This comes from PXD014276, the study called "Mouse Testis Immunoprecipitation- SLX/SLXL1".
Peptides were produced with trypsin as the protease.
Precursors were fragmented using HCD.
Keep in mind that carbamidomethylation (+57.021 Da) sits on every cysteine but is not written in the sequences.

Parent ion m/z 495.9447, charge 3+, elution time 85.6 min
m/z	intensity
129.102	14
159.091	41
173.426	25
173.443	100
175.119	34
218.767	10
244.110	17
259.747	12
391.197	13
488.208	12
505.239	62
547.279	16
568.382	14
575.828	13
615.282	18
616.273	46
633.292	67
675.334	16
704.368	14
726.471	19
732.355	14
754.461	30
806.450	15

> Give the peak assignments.
175.119: y1 +R
391.197: y3 +TD
505.239: y4 +N
633.292: y5 +Q
732.355: y6 +V
568.382: b6
754.461: b7 +W
488.208: y4-NH3
615.282: y5-H2O
616.273: y5-NH3
726.471: a7
244.110: int. GW
159.091: immonium W

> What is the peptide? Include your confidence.
  KLGLVGWVQNTDR | 99%

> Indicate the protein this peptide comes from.
Acylphosphatase-1 (Acyp1, P56376), residues 33 to 45.